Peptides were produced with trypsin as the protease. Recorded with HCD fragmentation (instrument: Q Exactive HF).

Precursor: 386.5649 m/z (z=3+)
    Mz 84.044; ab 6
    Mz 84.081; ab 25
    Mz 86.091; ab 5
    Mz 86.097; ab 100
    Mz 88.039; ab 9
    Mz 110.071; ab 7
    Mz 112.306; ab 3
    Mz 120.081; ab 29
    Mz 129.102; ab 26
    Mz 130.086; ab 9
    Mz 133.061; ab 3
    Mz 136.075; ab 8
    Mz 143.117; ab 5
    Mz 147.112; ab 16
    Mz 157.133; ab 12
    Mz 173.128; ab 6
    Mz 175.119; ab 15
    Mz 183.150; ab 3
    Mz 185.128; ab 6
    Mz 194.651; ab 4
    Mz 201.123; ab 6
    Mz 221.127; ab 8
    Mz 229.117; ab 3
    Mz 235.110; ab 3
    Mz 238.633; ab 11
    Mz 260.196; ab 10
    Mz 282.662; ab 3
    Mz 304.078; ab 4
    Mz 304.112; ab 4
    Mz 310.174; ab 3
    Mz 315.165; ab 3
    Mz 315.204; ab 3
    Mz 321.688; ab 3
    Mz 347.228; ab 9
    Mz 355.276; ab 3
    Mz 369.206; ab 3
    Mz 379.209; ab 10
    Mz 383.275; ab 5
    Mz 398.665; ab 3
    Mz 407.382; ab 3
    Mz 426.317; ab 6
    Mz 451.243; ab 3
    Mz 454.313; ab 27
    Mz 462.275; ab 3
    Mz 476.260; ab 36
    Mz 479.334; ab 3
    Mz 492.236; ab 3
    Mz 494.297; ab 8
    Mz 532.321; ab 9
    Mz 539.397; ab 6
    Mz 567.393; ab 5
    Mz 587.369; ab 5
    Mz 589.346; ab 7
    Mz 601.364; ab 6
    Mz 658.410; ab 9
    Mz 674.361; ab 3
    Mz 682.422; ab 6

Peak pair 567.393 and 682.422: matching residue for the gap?
The gap amounts to 115.029; the matching residue is aspartate (D) at residue mass 115.027.

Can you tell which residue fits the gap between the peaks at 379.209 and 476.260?
The match is proline (P): gap 97.051, residue mass 97.053.

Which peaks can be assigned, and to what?
175.12	y1 +R
379.21	y3 +GF
476.26	y4 +P
238.63	y4^2
383.28	b3 +RIL
454.31	b4 +A
567.39	b5 +I
682.42	b6 +D
355.28	a3
426.32	a4
539.40	a5
157.13	int(LA-CO)
185.13	int(LA)
201.12	int(ID-CO)
229.12	int(ID)
86.10	immonium L/I
88.04	immonium D
120.08	immonium F

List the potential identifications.
RILAIDPGFR (0.99)

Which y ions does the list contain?
y1, y3 and y4.

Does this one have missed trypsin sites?
missed=1; after R1.

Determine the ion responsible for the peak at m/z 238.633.
At m/z 238.633: y4^2, corresponding to the last 4 residues (PGFR), charge 2+.